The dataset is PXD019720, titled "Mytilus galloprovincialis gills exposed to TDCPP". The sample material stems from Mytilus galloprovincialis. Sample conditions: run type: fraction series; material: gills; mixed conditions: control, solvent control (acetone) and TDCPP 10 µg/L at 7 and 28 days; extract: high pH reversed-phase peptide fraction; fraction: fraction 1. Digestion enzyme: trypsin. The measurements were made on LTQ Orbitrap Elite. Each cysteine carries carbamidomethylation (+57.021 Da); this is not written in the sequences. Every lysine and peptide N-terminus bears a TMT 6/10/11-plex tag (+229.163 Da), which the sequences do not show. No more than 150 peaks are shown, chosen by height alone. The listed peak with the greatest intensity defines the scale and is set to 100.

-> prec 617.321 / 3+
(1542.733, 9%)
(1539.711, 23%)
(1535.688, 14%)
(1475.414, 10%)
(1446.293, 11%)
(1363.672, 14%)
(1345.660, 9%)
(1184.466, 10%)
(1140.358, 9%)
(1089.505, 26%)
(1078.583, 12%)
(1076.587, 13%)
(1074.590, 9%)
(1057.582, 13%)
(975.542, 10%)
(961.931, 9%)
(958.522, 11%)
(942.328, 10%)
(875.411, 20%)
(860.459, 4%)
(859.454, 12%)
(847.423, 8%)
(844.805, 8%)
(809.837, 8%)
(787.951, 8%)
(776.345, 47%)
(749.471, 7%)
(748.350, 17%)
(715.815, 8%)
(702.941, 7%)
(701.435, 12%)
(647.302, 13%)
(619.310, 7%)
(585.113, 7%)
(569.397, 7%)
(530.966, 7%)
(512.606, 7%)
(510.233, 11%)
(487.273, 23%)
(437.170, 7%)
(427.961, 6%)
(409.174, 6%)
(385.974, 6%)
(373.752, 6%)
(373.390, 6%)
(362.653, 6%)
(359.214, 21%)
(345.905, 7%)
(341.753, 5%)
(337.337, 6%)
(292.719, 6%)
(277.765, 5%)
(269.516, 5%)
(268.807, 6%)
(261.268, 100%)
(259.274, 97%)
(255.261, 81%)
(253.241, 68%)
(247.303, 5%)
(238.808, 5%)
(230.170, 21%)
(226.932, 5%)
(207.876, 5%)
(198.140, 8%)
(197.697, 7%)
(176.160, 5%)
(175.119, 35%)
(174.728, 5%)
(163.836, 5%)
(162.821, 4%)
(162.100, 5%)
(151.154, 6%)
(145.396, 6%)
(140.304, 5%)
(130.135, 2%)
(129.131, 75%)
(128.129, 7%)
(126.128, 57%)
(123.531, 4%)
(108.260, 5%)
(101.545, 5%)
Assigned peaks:
126.128 reporter
128.129 reporter
129.131 reporter
130.135 reporter
175.119 y1
230.170 intact tag
359.214 b1
487.273 b2
619.310 a3
647.302 b3
748.350 a4
776.345 b4
847.423 a5
859.454 y5-NH3
860.459 y5-NH3 13C
875.411 b5
958.522 y6-NH3
975.542 y6
1057.582 y7-NH3
1089.505 b7
1345.660 y9-H2O
1363.672 y9
Peptide call: EQCEVVDNKDR
Reliability: almost certain, 99%
Bond coverage: 7 of 10
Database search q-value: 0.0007
Observed mass: 1848.941 Da
Stretches of unproven order: V6-D7, N8-D10